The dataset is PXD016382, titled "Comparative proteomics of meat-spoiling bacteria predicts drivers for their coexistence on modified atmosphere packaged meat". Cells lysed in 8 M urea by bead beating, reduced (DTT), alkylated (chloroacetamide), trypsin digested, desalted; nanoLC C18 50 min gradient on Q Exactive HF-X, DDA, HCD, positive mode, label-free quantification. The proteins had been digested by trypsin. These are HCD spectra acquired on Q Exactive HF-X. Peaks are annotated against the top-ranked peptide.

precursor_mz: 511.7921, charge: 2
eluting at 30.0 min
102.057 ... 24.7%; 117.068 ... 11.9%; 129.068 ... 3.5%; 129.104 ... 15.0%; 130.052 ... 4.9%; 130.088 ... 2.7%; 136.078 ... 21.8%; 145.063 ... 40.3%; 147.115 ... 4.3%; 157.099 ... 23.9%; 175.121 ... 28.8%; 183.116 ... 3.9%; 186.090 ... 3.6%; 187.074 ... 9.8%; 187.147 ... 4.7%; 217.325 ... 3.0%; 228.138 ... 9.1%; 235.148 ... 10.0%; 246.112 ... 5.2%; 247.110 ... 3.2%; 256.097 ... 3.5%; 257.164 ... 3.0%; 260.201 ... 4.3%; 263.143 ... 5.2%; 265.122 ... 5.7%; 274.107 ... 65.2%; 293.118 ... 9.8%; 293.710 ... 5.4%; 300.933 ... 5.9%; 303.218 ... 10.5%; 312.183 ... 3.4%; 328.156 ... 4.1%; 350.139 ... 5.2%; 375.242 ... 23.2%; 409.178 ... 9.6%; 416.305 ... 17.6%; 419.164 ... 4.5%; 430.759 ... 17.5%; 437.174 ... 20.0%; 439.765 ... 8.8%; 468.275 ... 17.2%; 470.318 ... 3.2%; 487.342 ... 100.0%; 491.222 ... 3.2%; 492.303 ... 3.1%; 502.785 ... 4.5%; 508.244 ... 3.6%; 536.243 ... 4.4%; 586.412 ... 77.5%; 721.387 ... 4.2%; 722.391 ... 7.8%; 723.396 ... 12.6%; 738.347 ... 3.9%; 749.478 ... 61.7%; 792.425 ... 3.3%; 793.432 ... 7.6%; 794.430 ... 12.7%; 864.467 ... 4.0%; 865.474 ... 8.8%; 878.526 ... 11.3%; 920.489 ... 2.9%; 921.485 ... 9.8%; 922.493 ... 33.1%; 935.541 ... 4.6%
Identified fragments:
y1 175.121
y2 303.218
y3 416.305
y4 487.342
y5 586.412
y5^2 293.710
y6 749.478
y6^2 375.242
y7 878.526
y7^2 439.765
y8 935.541
y8^2 468.275
b2 145.063
b3 274.107
b4 437.174
b5 536.243
y4-17 470.318
y7-18^2 430.759
b3-18 256.097
b4-18 419.164
a2 117.068
a3 246.112
a4 409.178
a5 508.244
precursor-18^2 502.785
internal GE 187.074
internal YV-28 235.148
internal YV 263.143
internal EY-28 265.122
internal EY 293.118
internal GEY 350.139
imm(E) 102.057
imm(Y) 136.078
Best hit: SGEYVALKR
Est. probability: 99%
Runners-up: none
Modified residues: none; Molecular formula: C45H75N13O14; Calculated mass: 1021.5556 Da; Precursor error: +13.7 ppm; Intensity explained: 75%; Bonds covered: 8 of 8; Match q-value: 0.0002; Precursor neutral mass: 1021.570 Da